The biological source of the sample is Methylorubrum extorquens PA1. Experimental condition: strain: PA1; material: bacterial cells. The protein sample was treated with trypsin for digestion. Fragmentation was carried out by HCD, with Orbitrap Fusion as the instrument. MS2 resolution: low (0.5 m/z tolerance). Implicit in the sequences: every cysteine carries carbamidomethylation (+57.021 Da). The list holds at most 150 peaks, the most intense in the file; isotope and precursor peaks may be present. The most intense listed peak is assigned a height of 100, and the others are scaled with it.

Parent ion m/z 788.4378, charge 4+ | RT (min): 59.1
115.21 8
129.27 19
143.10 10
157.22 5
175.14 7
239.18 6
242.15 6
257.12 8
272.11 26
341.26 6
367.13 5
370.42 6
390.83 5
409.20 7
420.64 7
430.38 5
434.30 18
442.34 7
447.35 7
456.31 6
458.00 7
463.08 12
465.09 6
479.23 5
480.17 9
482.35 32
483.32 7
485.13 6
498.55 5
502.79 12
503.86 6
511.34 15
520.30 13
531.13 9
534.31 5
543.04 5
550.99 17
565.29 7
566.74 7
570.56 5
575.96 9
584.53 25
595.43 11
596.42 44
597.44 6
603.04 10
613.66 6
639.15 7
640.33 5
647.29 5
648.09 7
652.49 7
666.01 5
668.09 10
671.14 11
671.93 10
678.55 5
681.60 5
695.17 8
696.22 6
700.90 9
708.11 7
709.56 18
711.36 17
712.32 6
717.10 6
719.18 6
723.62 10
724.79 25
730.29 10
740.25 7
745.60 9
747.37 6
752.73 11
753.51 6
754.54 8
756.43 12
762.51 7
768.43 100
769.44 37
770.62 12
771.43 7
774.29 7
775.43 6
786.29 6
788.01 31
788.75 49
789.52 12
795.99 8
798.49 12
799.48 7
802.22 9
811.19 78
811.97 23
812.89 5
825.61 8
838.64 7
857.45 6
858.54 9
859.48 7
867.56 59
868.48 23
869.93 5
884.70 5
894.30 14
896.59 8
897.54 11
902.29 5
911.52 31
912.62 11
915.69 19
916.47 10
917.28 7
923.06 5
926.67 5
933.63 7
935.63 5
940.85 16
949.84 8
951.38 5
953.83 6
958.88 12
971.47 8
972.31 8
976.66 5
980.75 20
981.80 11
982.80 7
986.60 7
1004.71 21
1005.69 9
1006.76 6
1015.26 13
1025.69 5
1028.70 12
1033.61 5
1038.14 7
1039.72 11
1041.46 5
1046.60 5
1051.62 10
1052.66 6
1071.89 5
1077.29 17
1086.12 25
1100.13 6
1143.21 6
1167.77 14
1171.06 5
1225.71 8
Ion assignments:
y1 +R	175.14
y2 +P	272.11
y4 +PL	482.35
y5 +N	596.42
y6 +D	711.36
y7 +G	768.43
y8 +V	867.56
y8²⁺	434.30
y10 +AI	1051.62
b2 +AA	143.10
b9	798.49
b10 +L	911.52
b11 +Q	1039.72
b11²⁺	520.30
b12 +Q	1167.77
b12²⁺	584.53
b16²⁺	802.22
b18²⁺ +SP	894.30
b19²⁺ +E	958.88
b20²⁺ +L	1015.26
b22²⁺ +AA	1086.12
y10-H2O	1033.61
b7-H2O	595.43
b22-H2O²⁺	1077.29
y4 isotope	483.32
y5 isotope	597.44
y6 isotope	712.32
y7 isotope	769.44
b9 isotope	799.48
y8 isotope	868.48
b10 isotope	912.62
y10 isotope	1052.66
Candidate sequences:
* AASGTKPNALQQPLKPSPELAAIVGDNPLPR | high, 99%
Modified residues: none | Molecular formula: C139H232N40O43 | Theoretical neutral mass: 3149.7197 Da | Error: +0.8 ppm | Cleavages seen: 18 of 30 | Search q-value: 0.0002 | Protein's organism: Methylorubrum extorquens